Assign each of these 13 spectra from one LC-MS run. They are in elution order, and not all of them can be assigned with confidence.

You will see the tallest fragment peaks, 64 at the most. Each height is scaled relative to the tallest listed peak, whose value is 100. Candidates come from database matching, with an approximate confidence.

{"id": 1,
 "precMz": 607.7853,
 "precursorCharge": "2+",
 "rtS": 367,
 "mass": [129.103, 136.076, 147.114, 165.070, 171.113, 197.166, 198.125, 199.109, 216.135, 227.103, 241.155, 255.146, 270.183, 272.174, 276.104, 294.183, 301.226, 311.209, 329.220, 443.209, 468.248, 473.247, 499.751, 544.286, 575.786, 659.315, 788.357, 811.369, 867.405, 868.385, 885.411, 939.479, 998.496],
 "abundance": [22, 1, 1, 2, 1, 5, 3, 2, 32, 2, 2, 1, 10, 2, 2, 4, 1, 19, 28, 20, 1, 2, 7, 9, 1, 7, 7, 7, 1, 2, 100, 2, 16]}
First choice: M[Oxidation]QKPMDASYK (0.90)
PTMs: oxidation on M1 | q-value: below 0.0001 | From protein: Aldehyde dehydrogenase B (DEACI_0771, A0A8S0WW96)
Ion assignments: y(1)-H2O (129.103); y(7) (811.369); b(2) (276.104); precursor-CH4SO++ (575.786); y(1) (147.114); y(4) (468.248); Y immonium (136.076)
Probably mixed in: SKLPEDASNPR, 2+, precursor 607.31. Ions: b(2) (216.135); y(2) (272.174); b(3) (329.220); y(4) (473.247); y(5) (544.286); y(6) (659.315); y(7) (788.357); y(8) (885.411); y(9) (998.496)

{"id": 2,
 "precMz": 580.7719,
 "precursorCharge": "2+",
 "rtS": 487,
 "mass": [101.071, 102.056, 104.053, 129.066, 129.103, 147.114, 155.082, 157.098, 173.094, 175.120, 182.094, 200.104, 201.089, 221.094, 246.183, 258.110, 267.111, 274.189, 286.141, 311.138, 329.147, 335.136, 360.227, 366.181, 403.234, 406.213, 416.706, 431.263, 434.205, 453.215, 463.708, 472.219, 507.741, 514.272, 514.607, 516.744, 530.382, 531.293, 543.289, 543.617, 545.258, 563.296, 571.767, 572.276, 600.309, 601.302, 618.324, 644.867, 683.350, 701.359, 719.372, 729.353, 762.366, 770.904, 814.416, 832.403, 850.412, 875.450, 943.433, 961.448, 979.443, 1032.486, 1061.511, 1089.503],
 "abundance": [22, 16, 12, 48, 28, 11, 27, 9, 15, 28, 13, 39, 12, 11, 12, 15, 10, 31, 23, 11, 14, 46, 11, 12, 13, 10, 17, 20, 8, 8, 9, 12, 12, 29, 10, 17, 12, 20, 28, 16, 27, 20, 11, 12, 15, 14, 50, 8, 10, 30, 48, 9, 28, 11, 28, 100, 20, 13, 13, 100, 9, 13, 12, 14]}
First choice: unassigned

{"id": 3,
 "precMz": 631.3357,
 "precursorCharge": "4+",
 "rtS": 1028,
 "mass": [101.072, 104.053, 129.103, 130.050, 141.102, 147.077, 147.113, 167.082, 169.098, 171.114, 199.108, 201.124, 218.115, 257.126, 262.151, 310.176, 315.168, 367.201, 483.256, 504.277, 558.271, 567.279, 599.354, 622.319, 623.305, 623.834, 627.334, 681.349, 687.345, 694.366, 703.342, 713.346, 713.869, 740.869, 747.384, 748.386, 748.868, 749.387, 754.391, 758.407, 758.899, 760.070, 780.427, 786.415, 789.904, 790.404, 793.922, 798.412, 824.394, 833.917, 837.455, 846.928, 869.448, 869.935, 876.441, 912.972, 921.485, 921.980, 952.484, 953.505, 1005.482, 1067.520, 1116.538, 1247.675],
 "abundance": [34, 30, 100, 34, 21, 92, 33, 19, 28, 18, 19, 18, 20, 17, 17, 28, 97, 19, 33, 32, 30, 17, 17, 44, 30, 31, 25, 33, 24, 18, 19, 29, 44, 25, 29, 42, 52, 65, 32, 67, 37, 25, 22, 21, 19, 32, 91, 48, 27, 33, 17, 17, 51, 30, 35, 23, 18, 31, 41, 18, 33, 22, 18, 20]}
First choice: KATIKYAHGFEPTAAPSAPTPAPAQ (0.90)
PTMs: none | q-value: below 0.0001
Ion assignments: y(3) (315.168); y(1) (147.077); b(15)++ (793.922); b(14)++ (758.407); Q immonium (101.072); y(1)-NH3 (130.050); y(5) (483.256); b(11)++ (623.834); b(18)++ M+1 (921.980); b(18)-NH3++ (912.972); y(2) (218.115); int APTP (367.201); b(18)++ (921.485); y(6)-NH3 (567.279)

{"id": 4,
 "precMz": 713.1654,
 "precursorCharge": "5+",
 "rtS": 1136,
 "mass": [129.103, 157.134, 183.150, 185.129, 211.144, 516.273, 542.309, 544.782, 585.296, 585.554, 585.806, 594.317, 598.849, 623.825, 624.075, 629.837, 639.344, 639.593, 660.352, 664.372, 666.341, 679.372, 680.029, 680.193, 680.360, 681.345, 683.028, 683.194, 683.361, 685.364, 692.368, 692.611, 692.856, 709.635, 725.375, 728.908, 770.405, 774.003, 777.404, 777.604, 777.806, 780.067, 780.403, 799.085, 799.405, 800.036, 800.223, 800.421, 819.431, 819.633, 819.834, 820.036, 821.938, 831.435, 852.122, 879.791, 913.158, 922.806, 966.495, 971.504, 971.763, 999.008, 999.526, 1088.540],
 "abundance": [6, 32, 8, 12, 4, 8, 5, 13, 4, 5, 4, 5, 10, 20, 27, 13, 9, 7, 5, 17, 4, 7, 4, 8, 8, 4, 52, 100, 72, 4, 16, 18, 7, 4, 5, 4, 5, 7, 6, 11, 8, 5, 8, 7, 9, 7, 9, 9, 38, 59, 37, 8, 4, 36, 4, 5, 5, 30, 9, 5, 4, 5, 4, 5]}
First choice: LAGEALEAGNGSPGPQSGVVTRAEAQTRPEEGAQAR (0.60)
Ion assignments: y(24)+++ (831.435); a(2) (157.134); b(2) (185.129); y(22)+++ M+1 (780.403); y(23)+++ (799.085); y(22)+++ (780.067); b(7)-H2O (666.341)

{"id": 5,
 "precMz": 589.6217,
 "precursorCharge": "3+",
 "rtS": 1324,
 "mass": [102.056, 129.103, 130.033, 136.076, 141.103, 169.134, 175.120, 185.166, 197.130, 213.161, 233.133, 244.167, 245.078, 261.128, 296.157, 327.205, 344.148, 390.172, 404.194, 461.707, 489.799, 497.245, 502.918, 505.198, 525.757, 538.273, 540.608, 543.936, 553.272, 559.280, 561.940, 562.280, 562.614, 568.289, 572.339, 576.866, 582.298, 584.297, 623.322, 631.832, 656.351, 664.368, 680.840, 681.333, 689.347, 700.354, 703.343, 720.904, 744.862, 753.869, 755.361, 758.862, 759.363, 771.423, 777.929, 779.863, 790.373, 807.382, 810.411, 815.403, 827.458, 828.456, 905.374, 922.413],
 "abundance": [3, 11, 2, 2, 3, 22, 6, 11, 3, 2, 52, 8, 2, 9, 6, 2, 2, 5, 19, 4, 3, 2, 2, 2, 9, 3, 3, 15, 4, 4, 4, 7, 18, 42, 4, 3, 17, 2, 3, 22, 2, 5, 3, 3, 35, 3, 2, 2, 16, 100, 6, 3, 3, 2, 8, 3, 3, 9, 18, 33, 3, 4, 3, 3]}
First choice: M[Oxidation]IEDVLKDSEERMR (0.99)
PTMs: oxidation on M1 | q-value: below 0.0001 | From protein: Ribosome-recycling factor (frr, A0A8S0WHA8)
Ion assignments: y(12)++ (753.869); a(2) (233.133); precursor-CH4SO+++ (568.289); y(11)++ (689.347); y(10)++ (631.832); y(6)++ (404.194); y(13)++ (810.411); y(9)++ (582.298); y(12)-H2O++ (744.862); int VL-CO (185.166); y(8)++ (525.757); y(6) (807.382); b(2) (261.128); y(1) (175.120); y(4)++ (296.157); b(3) (390.172); y(7)++ (461.707); y(11)-NH3++ (680.840); b(2)-CH4SO (197.130); y(10)-NH3++ (623.322); y(13)+++ (540.608); E immonium (102.056); y(7) (922.413); b(4) (505.198); y(12)+++ (502.918); int EDV (344.148); int VL (213.161); int ED (245.078)

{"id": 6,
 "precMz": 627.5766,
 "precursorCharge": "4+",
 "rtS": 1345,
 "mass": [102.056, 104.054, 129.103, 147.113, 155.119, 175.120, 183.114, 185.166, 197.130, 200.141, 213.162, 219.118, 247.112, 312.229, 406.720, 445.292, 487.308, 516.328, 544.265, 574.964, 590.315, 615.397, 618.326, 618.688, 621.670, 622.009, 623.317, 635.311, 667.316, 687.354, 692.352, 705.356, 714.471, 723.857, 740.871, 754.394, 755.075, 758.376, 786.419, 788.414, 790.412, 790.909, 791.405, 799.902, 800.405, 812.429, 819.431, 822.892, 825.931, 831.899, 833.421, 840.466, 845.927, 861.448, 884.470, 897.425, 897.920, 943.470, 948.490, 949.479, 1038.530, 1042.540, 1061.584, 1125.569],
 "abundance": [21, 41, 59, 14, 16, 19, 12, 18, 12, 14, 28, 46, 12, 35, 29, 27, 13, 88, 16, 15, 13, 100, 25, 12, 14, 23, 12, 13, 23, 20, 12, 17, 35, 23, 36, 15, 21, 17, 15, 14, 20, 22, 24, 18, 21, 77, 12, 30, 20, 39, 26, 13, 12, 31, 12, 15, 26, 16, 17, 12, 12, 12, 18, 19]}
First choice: M[Oxidation]VNIAM[Oxidation]HGHNPVLSEMVVAAARK (0.90)
PTMs: oxidation on M1 and oxidation on M6 | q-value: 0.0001 | From protein: Carbon monoxide dehydrogenase (DEACI_1305, A0A8S0WZ83)
Ion assignments: y(6) (615.397); y(5) (516.328); y(1)-H2O (129.103); a(2) (219.118); M immonium (104.054); b(15)++ (831.899); y(7) (714.471); b(15)-H2O++ (822.892); y(4) (445.292); b(16)++ M+1 (897.920); b(13)++ (723.857); b(12)++ (667.316); E immonium (102.056); y(10) (1061.584); b(14)-H2O++ (758.376); b(16)++ (897.425); y(21)+++ (754.394); y(1) (147.113); precursor-NH3++++ (623.317); b(2) (247.112); b(2)-CH4SO (183.114)
Probably mixed in: VLVMPGPDTAVR, 2+, precursor 627.85. Ions: y(1) (175.120); b(2) (213.162); b(3) (312.229); y(8) (812.429); y(9) (943.470); y(10) (1042.540)

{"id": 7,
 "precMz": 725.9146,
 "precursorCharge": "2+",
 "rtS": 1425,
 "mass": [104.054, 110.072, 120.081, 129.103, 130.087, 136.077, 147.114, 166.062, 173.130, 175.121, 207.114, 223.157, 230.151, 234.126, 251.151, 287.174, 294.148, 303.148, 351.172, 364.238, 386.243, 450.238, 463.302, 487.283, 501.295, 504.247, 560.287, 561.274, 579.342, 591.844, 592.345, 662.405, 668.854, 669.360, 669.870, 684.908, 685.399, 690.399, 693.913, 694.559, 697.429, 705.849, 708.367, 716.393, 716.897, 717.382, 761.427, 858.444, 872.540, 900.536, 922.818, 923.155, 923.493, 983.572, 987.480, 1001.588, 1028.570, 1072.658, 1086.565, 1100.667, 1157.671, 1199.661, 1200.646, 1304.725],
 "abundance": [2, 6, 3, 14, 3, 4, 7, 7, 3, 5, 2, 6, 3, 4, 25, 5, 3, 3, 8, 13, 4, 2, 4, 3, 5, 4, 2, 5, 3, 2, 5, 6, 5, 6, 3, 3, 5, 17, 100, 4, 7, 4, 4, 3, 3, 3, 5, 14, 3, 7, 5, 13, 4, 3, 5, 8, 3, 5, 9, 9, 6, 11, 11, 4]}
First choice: YRISGIPITVGM[Oxidation]K (0.99)
PTMs: oxidation on M12 | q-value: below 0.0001 | From protein: Inosine-5'-monophosphate dehydrogenase (guaB, A0A8S0VY11)
Ion assignments: precursor-CH4SO++ (693.913); b(6) (690.399); y(1)-H2O (129.103); y(3) (351.172); b(9) (1001.588); b(8) (900.536); y(1) (147.114); y(7)-CH4SO (697.429); b(11) (1157.671); a(6) (662.405); y(7) (761.427); y(3)-CH4SO (287.174); b(9)++ (501.295); y(4)-CH4SO (386.243); Y immonium (136.077); y(2)-CH4SO (230.151); a(8) (872.540); y(1)-NH3 (130.087); b(11)++ (579.342); b(2)-NH3 (303.148); y(2) (294.148); b(9)-H2O (983.572); y(4) (450.238); M immonium (104.054); b(5)-NH3 (560.287)
Probably mixed in: LHLVEPSLGPEMK, 2+, precursor 725.40. Ions: b(2) (251.151); b(3) (364.238); y(5) (561.274); b(5) (592.345); y(8) (858.444)

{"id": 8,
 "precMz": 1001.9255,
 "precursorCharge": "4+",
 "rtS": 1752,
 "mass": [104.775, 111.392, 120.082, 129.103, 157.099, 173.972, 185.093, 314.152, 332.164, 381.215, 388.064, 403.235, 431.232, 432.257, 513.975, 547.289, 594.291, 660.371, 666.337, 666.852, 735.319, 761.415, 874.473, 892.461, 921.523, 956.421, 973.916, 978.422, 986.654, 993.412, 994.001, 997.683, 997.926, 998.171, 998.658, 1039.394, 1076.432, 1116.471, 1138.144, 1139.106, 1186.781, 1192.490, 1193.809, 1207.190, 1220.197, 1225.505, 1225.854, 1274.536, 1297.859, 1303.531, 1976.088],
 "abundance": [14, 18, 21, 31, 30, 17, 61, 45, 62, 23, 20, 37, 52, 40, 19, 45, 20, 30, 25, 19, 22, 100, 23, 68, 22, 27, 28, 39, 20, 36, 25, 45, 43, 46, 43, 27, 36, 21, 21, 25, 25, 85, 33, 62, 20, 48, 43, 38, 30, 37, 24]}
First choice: no reliable match

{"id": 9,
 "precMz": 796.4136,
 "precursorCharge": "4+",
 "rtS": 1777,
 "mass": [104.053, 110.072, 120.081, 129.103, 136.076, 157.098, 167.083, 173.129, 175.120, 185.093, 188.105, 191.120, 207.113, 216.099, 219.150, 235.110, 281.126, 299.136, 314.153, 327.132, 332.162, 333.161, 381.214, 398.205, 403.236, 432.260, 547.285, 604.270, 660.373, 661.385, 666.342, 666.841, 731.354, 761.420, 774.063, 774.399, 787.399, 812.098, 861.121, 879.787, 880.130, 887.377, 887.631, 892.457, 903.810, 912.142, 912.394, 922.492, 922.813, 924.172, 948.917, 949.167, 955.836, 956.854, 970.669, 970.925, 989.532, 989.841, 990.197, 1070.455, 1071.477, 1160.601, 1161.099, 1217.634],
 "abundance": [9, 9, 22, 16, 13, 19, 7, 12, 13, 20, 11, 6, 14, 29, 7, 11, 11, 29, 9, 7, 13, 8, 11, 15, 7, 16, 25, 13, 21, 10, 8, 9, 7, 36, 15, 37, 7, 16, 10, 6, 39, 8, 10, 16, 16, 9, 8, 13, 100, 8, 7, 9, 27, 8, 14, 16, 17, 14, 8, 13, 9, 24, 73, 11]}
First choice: unidentified

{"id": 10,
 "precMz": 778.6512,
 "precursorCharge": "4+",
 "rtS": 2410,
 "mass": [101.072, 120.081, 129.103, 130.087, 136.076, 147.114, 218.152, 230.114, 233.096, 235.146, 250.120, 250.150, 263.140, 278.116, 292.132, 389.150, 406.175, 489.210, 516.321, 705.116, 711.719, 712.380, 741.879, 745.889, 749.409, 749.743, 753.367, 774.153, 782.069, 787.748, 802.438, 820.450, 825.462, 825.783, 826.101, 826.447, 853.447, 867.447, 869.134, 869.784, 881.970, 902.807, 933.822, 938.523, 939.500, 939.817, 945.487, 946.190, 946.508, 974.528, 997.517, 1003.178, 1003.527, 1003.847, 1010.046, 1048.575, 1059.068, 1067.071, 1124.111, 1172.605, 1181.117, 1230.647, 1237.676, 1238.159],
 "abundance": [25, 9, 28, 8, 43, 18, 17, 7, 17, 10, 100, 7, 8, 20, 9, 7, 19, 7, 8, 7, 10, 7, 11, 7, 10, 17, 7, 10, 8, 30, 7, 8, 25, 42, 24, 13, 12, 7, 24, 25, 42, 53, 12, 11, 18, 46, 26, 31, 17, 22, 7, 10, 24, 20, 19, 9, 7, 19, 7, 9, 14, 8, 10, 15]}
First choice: NYQTMLDLNAGKGPVYMRTEEAIANLAK (0.99)
PTMs: none | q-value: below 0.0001 | From protein: Adenylyl-sulfate reductase (DEACI_0465, A0A8S0XAH9)
Ion assignments: a(2) (250.120); y(25)+++ (902.807); Y immonium (136.076); y(16)++ (881.970); y(22)+++ (787.748); y(1)-H2O (129.103); y(26)+++ (945.487); y(23)+++ (825.462); Q immonium (101.072); y(24)+++ (869.134); y(18)++ (974.528); b(2) (278.116); y(20)++ (1067.071); b(3) (406.175); y(19)++ (1010.046); y(1) (147.114); y(21)+++ M+1 (749.743); int TM (233.096); y(2) (218.152); y(22)++ (1181.117); y(15)++ (853.447); int VY-CO (235.146); y(21)+++ (749.409); y(20)+++ (711.719); y(23)++ (1237.676); precursor-H2O++++ (774.153); y(22)-NH3++ (1172.605); int YQ (292.132); int VY (263.140); y(1)-NH3 (130.087); y(5) (516.321); y(5)-NH3++ (250.150); int QT (230.114); b(3)-NH3 (389.150); b(4)-H2O (489.210)

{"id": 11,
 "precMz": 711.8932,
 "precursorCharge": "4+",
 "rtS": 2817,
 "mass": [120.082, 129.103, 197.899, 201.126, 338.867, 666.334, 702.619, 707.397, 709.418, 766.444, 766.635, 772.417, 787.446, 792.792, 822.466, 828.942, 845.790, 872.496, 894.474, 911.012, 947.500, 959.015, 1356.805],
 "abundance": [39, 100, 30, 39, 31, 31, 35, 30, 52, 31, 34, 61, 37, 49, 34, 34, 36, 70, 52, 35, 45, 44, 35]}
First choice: unidentified

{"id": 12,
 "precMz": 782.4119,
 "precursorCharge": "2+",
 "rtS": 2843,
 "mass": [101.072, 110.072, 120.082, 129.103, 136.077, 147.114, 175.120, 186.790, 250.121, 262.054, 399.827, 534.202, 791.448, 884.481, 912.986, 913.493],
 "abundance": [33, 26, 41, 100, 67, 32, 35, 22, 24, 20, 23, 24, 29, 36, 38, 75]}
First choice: no reliable match

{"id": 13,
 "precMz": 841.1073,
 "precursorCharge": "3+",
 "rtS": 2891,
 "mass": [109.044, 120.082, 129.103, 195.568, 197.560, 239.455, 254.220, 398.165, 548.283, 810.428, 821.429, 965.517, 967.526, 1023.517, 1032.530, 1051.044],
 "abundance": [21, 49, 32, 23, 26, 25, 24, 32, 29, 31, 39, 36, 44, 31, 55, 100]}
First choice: not identified

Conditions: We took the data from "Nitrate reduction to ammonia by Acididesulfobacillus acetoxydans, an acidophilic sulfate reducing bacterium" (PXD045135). The material is from Acididesulfobacillus acetoxydans. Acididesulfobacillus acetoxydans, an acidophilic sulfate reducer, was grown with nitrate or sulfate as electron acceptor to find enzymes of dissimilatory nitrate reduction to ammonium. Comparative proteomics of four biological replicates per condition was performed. Conditions of this sample: strain: DSM 29876; material: cells; medium: anoxic basal medium with glycerol and yeast extract; time: mid-exponential phase; treatment: sulfate as electron acceptor (20 mM sulfate). The protein sample was treated with trypsin for digestion. The instrument was Orbitrap Exploris 480, and the fragmentation method was HCD.